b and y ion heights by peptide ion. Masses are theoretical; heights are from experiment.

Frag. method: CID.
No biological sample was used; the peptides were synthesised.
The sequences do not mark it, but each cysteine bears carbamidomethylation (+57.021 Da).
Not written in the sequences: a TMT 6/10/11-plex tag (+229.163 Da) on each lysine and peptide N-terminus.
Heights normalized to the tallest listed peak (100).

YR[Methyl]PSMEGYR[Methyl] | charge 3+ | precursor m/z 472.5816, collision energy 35
1) 614.305 (100) = b8++
2) 409.219 (78) = y3
3) 504.263 (54) = b6++
4) 538.262 (47) = y4
5) 189.135 (32) = y1
6) 532.773 (30) = b7++
7) 282.179 (26) = b2++
8) 669.302 (20) = y5
9) 853.387 (20) = y7
10) 427.197 (19) = y7++
11) 756.334 (19) = y6
12) 374.221 (17) = b4++
13) 393.234 (17) = b1
14) 439.741 (13) = b5++
15) 1064.540 (8) = b7
16) 378.671 (7) = y6++
17) 352.198 (6) = y2
18) 660.403 (5) = b3
19) 563.350 (4) = b2
20) 335.155 (3) = y5++
21) 269.635 (2) = y4++
22) 330.705 (2) = b3++
23) 512.256 (1) = y8++
24) 878.476 (1) = b5

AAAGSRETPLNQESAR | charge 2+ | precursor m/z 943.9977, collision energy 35
1) 914.469 (100) = y8
2) 1015.517 (22) = y9
3) 1554.807 (21) = b13
4) 856.942 (20) = b15++
5) 872.479 (20) = b7
6) 1712.876 (14) = b15
7) 777.907 (12) = b13++
8) 333.188 (11) = y3
9) 821.423 (11) = b14++
10) 743.436 (10) = b6
11) 1144.559 (10) = y10
12) 973.526 (9) = b8
13) 372.244 (8) = b2
14) 1297.706 (7) = b11
15) 443.282 (6) = b3
16) 793.898 (5) = y15++
17) 301.207 (4) = b1
18) 587.335 (4) = b5
19) 722.861 (4) = y13++
20) 1425.765 (4) = b12
21) 462.231 (3) = y4
22) 500.303 (3) = b4
23) 590.289 (3) = y5
24) 704.332 (3) = y6
25) 713.386 (3) = b12++
26) 758.379 (3) = y14++
27) 1183.663 (3) = b10
28) 1641.839 (3) = b14
29) 572.783 (2) = y10++
30) 649.357 (2) = b11++

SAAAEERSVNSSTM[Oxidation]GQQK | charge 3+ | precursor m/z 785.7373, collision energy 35
1) 659.356 (100) = b5
2) 848.928 (62) = y13++
3) 689.414 (33) = y4
4) 760.381 (28) = b13++
5) 376.276 (23) = y1
6) 504.334 (20) = y2
7) 459.276 (17) = b3
8) 530.314 (17) = b4
9) 926.439 (17) = b16++
10) 1031.532 (17) = b8
11) 622.825 (15) = b10++
12) 472.754 (13) = b7++
13) 709.857 (13) = b12++
14) 632.393 (12) = y3
15) 788.399 (12) = b6
16) 990.468 (12) = b17++
17) 1020.005 (12) = y17++
18) 388.239 (10) = b2
19) 512.768 (10) = y7++
20) 516.270 (10) = b8++
21) 666.341 (10) = b11++
22) 317.202 (8) = b1
23) 862.410 (8) = b15++
24) 913.449 (8) = y14++
25) 1024.529 (8) = y7
26) 556.284 (7) = y8++
27) 565.804 (7) = b9++
28) 706.356 (7) = y11++
29) 833.899 (7) = b14++
30) 937.497 (7) = y6
31) 613.306 (5) = y9++
32) 836.450 (5) = y5
33) 944.500 (5) = b7
34) 948.968 (5) = y15++
35) 984.486 (5) = y16++
36) 1111.562 (5) = y8
37) 1225.604 (5) = y9
38) 1411.705 (5) = y11
39) 418.729 (3) = y5++
40) 469.252 (3) = y6++
41) 662.840 (3) = y10++
42) 1130.600 (3) = b9
43) 1244.643 (3) = b10
44) 316.700 (2) = y3++
45) 345.211 (2) = y4++
46) 1324.673 (2) = y10
47) 1331.675 (2) = b11

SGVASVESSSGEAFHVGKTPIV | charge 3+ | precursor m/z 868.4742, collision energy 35
1) 843.550 (100) = y6
2) 831.402 (96) = b15++
3) 829.459 (67) = y14++
4) 942.619 (43) = y7
5) 1079.677 (32) = y8
6) 1524.738 (32) = b14
7) 540.342 (28) = y8++
8) 730.430 (19) = b6
9) 786.529 (19) = y5
10) 1377.670 (17) = b13
11) 631.361 (14) = b5
12) 946.504 (14) = b8
13) 649.395 (13) = y10++
14) 785.943 (13) = y13++
15) 880.936 (13) = b16++
16) 473.292 (12) = b3
17) 742.427 (12) = y12++
18) 613.877 (11) = y9++
19) 909.447 (11) = b17++
20) 1306.632 (11) = b12
21) 544.329 (10) = b4
22) 713.916 (9) = y11++
23) 1066.065 (9) = y19++
24) 1120.568 (9) = b10
25) 1226.746 (9) = y9
26) 1033.536 (8) = b9
27) 1088.076 (8) = b18++
28) 1115.599 (6) = y20++
29) 987.031 (5) = y17++
30) 1138.600 (5) = b19++
31) 1177.590 (5) = b11
32) 1187.126 (5) = b20++
33) 328.223 (3) = y3
34) 374.224 (3) = b2
35) 429.271 (3) = y4
36) 937.497 (3) = y16++
37) 1030.547 (3) = y18++
38) 317.202 (2) = b1
39) 471.813 (2) = y7++
40) 872.975 (2) = y15++
41) 1144.110 (2) = y21++
42) 1297.783 (2) = y10
43) 1661.797 (2) = b15
44) 1243.668 (1) = b21++
45) 1483.847 (1) = y12

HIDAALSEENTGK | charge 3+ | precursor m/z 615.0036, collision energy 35
1) 598.311 (100) = b9++
2) 705.857 (70) = b11++
3) 433.297 (68) = y2
4) 655.333 (52) = b10++
5) 534.345 (47) = y3
6) 648.388 (20) = y4
7) 734.367 (16) = b12++
8) 376.276 (15) = y1
9) 425.753 (15) = b6++
10) 469.269 (14) = b7++
11) 369.211 (13) = b5++
12) 850.498 (13) = b6
13) 737.414 (10) = b5
14) 777.430 (8) = y5
15) 1066.573 (8) = b8
16) 589.317 (6) = y9++
17) 937.530 (5) = b7
18) 480.313 (4) = b2
19) 497.256 (4) = y7++
20) 738.891 (4) = y12++
21) 993.505 (3) = y7
22) 1195.616 (3) = b9
23) 333.692 (2) = b4++
24) 389.219 (2) = y5++
25) 453.740 (2) = y6++
26) 595.340 (2) = b3
27) 666.377 (2) = b4
28) 906.473 (2) = y6
29) 367.229 (1) = b1
30) 553.798 (1) = y8++

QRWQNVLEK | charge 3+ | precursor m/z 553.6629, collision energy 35
1) 618.402 (100) = y3
2) 521.293 (95) = b6++
3) 505.318 (90) = y2
4) 471.759 (86) = b5++
5) 376.276 (74) = y1
6) 651.380 (67) = y8++
7) 642.357 (62) = b8++
8) 577.835 (36) = b7++
9) 717.471 (21) = y4
10) 414.738 (17) = b4++
11) 831.514 (12) = y5
12) 942.511 (12) = b5
13) 257.669 (10) = b2++
14) 358.229 (10) = b1
15) 480.290 (10) = y6++
16) 514.330 (10) = b2
17) 188.642 (5) = y1++
18) 309.705 (5) = y3++
19) 350.708 (5) = b3++
20) 359.239 (5) = y4++
21) 700.409 (5) = b3
22) 828.468 (5) = b4
23) 959.572 (5) = y6
24) 1041.579 (5) = b6
25) 1145.652 (5) = y7
26) 1154.663 (5) = b7
27) 1283.706 (5) = b8

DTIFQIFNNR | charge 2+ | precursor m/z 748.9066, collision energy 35
1) 834.456 (100) = b5
2) 938.484 (90) = y7
3) 1152.616 (87) = y9
4) 947.540 (78) = b6
5) 559.329 (53) = b3
6) 706.397 (43) = b4
7) 345.197 (41) = b1
8) 1051.568 (37) = y8
9) 446.245 (36) = b2
10) 1094.608 (32) = b7
11) 550.273 (30) = y4
12) 791.416 (30) = y6
13) 663.357 (26) = y5
14) 1322.694 (21) = b9
15) 1208.651 (17) = b8
16) 403.205 (6) = y3
17) 289.162 (3) = y2
18) 576.812 (1) = y9++

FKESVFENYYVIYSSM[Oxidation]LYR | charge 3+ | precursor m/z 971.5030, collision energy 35
1) 950.571 (100) = b4
2) 883.464 (53) = b10++
3) 935.429 (53) = y7
4) 932.998 (43) = b11++
5) 801.932 (41) = b9++
6) 720.400 (29) = b8++
7) 1048.513 (20) = y8
8) 1310.645 (16) = y10
9) 1071.072 (14) = b13++
10) 663.379 (12) = b7++
11) 772.366 (12) = y6
12) 989.540 (12) = b12++
13) 1049.640 (12) = b5
14) 1147.582 (12) = y9
15) 1369.695 (8) = b18++
16) 475.789 (6) = b4++
17) 598.302 (6) = y4
18) 863.539 (6) = b3
19) 932.435 (6) = y14++
20) 1114.588 (6) = b14++
21) 1268.635 (6) = y18++
22) 343.171 (4) = y5++
23) 377.239 (4) = b1
24) 432.273 (4) = b3++
25) 525.323 (4) = b5++
26) 685.334 (4) = y5
27) 734.497 (4) = b2
28) 737.358 (4) = y11++
29) 794.379 (4) = y12++
30) 1196.708 (4) = b6
31) 1288.163 (4) = b17++
32) 655.826 (2) = y10++
33) 858.901 (2) = y13++
34) 1158.104 (2) = b15++
35) 1231.621 (2) = b16++
36) 1325.751 (2) = b7
37) 1473.708 (2) = y11
38) 1587.751 (2) = y12

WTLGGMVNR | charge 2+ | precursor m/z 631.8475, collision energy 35
1) 847.445 (100) = y8
2) 517.297 (56) = b2
3) 875.465 (50) = b6
4) 416.250 (44) = b1
5) 746.398 (44) = y7
6) 1088.576 (44) = b8
7) 576.292 (39) = y5
8) 744.424 (33) = b5
9) 974.533 (33) = b7
10) 388.230 (22) = y3
11) 519.271 (17) = y4
12) 687.403 (17) = b4
13) 317.160 (11) = y6++

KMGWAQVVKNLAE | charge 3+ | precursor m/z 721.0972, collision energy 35
1) 580.836 (100) = b6++
2) 630.370 (49) = b7++
3) 902.551 (36) = y6
4) 516.807 (30) = b5++
5) 679.905 (30) = b8++
6) 803.482 (26) = y5
7) 1001.619 (26) = y7
8) 481.288 (23) = b4++
9) 858.534 (13) = b9++
10) 915.555 (11) = b10++
11) 388.249 (10) = b3++
12) 1129.678 (10) = y8
13) 1032.606 (8) = b5
14) 1200.715 (7) = y9
15) 565.343 (5) = y8++
16) 587.428 (5) = b1
17) 961.569 (5) = b4
18) 1160.665 (5) = b6
19) 294.218 (3) = b1++
20) 359.738 (3) = b2++
21) 775.490 (3) = b3
22) 972.097 (3) = b11++
23) 1007.616 (3) = b12++
24) 1259.734 (3) = b7
25) 1358.802 (2) = b8